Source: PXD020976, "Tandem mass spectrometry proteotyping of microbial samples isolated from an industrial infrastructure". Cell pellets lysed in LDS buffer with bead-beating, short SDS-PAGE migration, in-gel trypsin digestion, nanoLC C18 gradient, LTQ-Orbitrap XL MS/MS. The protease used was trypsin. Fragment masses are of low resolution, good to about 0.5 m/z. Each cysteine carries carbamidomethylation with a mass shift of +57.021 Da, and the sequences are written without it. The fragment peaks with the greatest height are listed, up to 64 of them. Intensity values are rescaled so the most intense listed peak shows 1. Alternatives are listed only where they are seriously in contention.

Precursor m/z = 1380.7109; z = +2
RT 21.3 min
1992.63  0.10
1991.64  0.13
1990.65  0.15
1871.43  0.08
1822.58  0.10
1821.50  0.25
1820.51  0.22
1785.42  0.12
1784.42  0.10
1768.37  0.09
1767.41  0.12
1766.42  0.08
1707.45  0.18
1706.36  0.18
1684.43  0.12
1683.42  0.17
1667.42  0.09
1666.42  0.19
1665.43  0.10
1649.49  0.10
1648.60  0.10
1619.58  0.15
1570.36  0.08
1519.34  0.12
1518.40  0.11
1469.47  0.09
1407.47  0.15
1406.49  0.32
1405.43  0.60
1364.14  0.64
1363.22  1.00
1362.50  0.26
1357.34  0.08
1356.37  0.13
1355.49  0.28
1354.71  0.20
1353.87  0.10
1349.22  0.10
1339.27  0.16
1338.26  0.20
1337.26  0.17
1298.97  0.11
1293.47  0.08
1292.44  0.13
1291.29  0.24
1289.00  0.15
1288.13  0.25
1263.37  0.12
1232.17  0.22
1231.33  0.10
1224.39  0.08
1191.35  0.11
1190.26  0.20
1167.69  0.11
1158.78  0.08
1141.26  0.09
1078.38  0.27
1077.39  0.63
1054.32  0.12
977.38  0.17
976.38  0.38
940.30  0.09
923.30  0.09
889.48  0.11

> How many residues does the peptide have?
Length: 28 residues.

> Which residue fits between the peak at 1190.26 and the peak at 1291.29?
Spacing 101.03 -> threonine (T), residue mass 101.05.

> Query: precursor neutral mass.
Subtract 1.00728 from the m/z and multiply the result by 2: 2759.407 Da.

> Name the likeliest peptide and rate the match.
ANLGAQQSGLNSTINTLTSNNTALSAAK
Posterior probability: 99%

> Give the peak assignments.
ion	m/z
y10	976.38
y11	1077.39
y12	1190.26
y13	1291.29
y14	1405.43
y15	1518.40
y16	1619.58
y18	1820.51
y20	1990.65
y25²⁺	1231.33
y26²⁺	1288.13
b10	940.30
b11	1054.32
b12	1141.26
b14	1355.49
b15	1469.47
b16	1570.36
b17	1683.42
b18	1784.42
b10-NH3	923.30
b13-H2O	1224.39
b14-H2O	1337.26
b14-NH3	1338.26
b17-H2O	1665.43
b17-NH3	1666.42
b18-H2O	1766.42
y10 iso1	977.38
y11 iso1	1078.38
y12 iso1	1191.35
y13 iso1	1292.44
b14-NH3 iso1	1339.27
b14 iso1	1356.37
y14 iso1	1406.49
y15 iso1	1519.34
b17-NH3 iso1	1667.42
b17 iso1	1684.43
b18 iso1	1785.42
y18 iso1	1821.50
y20 iso1	1991.64

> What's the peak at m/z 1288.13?
At m/z 1288.13 the ion is y26²⁺, which denotes the last 26 residues (LGAQQSGLNSTINTLTSNNTALSAAK), charge 2+.

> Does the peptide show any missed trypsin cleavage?
Zero missed sites.